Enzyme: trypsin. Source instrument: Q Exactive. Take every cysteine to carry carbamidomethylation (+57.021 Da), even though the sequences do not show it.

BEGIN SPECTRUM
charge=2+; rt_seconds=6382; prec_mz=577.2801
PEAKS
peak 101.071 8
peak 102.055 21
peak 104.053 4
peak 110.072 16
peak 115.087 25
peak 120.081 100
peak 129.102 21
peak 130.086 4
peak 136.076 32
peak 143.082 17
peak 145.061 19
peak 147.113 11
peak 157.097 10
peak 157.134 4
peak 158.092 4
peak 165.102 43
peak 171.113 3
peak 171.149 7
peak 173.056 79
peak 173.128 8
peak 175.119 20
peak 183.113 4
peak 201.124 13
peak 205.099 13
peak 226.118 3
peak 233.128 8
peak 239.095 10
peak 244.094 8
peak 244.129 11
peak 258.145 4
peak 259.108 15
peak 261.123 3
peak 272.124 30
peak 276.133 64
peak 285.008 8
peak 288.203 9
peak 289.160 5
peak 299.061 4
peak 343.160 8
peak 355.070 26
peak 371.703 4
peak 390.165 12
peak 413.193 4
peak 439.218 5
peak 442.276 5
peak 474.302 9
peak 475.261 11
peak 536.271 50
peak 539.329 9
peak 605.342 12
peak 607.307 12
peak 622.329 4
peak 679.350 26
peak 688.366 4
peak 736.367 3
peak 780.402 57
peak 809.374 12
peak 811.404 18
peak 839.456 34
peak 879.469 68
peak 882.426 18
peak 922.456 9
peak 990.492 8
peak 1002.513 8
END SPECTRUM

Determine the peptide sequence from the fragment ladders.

The precursor ion at m/z 577.2801 carries charge 2+, so its neutral mass is 1152.546 Da.

y series, C-terminal residue first, counted from water plus a proton (19.018):
y1 147.113: +128.095 = K
y3 439.218: +292.105 = perhaps E + Y (order unknown)
y4 536.271: +97.053 = P
y5 607.307: +71.036 = A
y7 811.404: +204.097 = perhaps F + G (order unknown)
y8 882.426: +71.022 = A
Taking the last y ion from MH+ leaves 271.13 = perhaps D + R (order unknown)

b ladder, starting at 1.007 for a proton, read from the N-terminus:
b(n) 173.056: +172.049 = perhaps D + G (order unknown)
b(n) 272.124: +99.068 = V
b(n) 343.160: +71.036 = A

Partial sequence: <gap 172.049>VA<gap 204.097>AP<gap 292.105>K.

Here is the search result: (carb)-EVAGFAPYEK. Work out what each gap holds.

(carb)-E weighs 172.048, for the gap of 172.049.
GF weighs 204.090, for the gap of 204.097.
YE weighs 292.106, for the gap of 292.105.
Its calculated mass is 1152.545 Da, and the precursor gives 1152.546.

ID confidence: fairly high, 90%
Fragment assignments: 147.113: y1, 439.218: y3, 536.271: y4, 607.307: y5, 811.404: y7, 882.426: y8, 173.056: b1, 272.124: b2, 343.160: b3, 129.102: y1-H2O, 130.086: y1-NH3, 258.145: y2-H2O, 736.367: y6-H2O, 145.061: a1, 244.129: a2, 276.133: internal AGF, 390.165: internal PYE, 102.055: Imm-E, 120.081: Imm-F, 136.076: Imm-Y